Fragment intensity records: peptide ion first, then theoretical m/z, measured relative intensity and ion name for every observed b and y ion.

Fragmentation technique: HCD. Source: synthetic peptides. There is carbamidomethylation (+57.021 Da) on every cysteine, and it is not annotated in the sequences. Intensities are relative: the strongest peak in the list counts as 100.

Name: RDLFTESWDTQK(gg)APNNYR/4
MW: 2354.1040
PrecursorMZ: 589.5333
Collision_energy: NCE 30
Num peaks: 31
175.119 6 y1
272.135 4 b2
332.164 19 y5^2
338.182 4 y2
367.683 2 y6^2
385.219 14 b3
425.209 4 b7^2
452.225 5 y3
488.752 4 y7^2
532.288 27 b4
552.781 3 y8^2
566.268 9 y4
603.305 7 y9^2
626.286 2 b10^2
633.336 16 b5
660.818 7 y10^2
663.321 100 y5
734.358 33 y6
753.858 6 y11^2
762.378 30 b6
797.374 4 y12^2
811.384 2 b12^2
849.410 18 b7
861.895 1 y13^2
976.496 9 y7
1035.489 3 b8
1104.554 2 y8
1150.516 4 b9
1205.602 1 y9
1251.564 1 b10
1320.629 1 y10

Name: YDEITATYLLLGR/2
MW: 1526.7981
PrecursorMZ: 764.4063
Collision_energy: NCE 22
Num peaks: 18
232.140 21 y2
279.098 18 b2
345.224 15 y3
408.140 54 b3
458.309 17 y4
521.224 23 b4
571.393 11 y5
622.272 10 b5
625.361 5 y11^2
693.309 13 b6
734.456 19 y6
835.504 38 y7
906.541 43 y8
957.420 5 b8
1007.588 100 y9
1120.672 15 y10
1183.588 5 b10
1249.715 7 y11

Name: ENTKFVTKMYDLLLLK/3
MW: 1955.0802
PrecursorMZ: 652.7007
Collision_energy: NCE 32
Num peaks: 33
147.113 94 y1
244.093 24 b2
260.197 64 y2
345.140 9 b3
373.281 26 y3
473.235 8 b4
486.365 13 y4
504.794 5 y8^2
540.281 8 b9^2
568.841 20 y9^2
599.449 32 y5
619.365 21 y10^2
620.304 10 b5
621.813 6 b10^2
668.899 11 y11^2
679.326 16 b11^2
714.476 49 y6
719.372 27 b6
735.869 20 b12^2
742.433 42 y12^2
792.411 14 b13^2
806.481 14 y13^2
820.420 17 b7
848.953 7 b14^2
857.005 22 y14^2
877.539 100 y7
905.495 6 b15^2
914.026 4 y15^2
948.515 12 b8
1008.580 75 y8
1079.555 3 b9
1136.675 8 y9
1237.722 9 y10

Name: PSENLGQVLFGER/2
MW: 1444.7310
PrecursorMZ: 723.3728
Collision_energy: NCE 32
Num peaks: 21
175.119 19 y1
185.092 26 b2
304.162 3 y2
314.135 17 b3
361.183 25 y3
428.178 36 b4
508.251 29 y4
541.262 17 b5
598.283 3 b6
621.336 31 y5
631.330 2 y11^2
720.404 26 y6
726.342 5 b7
825.410 4 b8
848.462 16 y7
905.484 100 y8
938.494 2 b9
1018.568 25 y9
1132.611 21 y10
1261.654 15 y11
1348.686 22 y12

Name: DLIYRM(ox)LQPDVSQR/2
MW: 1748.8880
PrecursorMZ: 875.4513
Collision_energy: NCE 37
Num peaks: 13
175.119 39 y1
229.118 41 b2
303.178 8 y2
342.202 20 b3
390.210 7 y3
489.278 100 y4
661.367 13 b5
701.358 40 y6
808.402 29 b6
829.416 15 y7
942.500 19 y8
1049.545 8 b8
1261.625 7 b10

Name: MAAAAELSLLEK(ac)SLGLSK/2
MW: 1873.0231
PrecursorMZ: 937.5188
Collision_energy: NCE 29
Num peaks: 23
147.113 21 y1
203.085 42 b2
234.145 74 y2
274.122 90 b3
345.159 58 b4
347.229 20 y3
404.250 64 y4
416.196 22 b5
517.334 36 y5
545.239 30 b6
604.366 49 y6
658.323 8 b7
745.355 8 b8
774.472 42 y7
858.439 11 b9
903.515 56 y8
1016.599 60 y9
1129.683 40 y10
1216.715 100 y11
1329.799 44 y12
1458.841 31 y13
1529.879 21 y14
1600.916 7 y15

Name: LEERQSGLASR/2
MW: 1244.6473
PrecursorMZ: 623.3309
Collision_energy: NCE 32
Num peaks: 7
175.119 17 y1
243.134 8 b2
437.746 25 y8^2
502.268 100 y9^2
590.326 8 y6
718.384 17 y7
984.511 8 b9

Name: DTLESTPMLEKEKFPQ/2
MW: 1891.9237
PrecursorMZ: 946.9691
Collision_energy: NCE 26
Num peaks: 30
147.076 14 y1
217.082 8 b2
244.129 100 y2
330.166 9 b3
391.198 16 y3
459.209 14 b4
519.293 5 y4
546.241 4 b5
623.829 12 y10^2
647.288 4 b6
648.335 2 y5
674.352 7 y11^2
717.869 11 y12^2
751.874 1 b13^2
776.430 7 y6
782.390 8 y13^2
825.408 16 b14^2
838.932 6 y14^2
873.935 9 b15^2
889.456 8 y15^2
905.473 8 y7
988.466 1 b9
1018.557 4 y8
1149.597 1 y9
1246.650 31 y10
1347.698 4 y11
1374.646 2 b12
1434.730 5 y12
1502.741 2 b13
1649.809 2 b14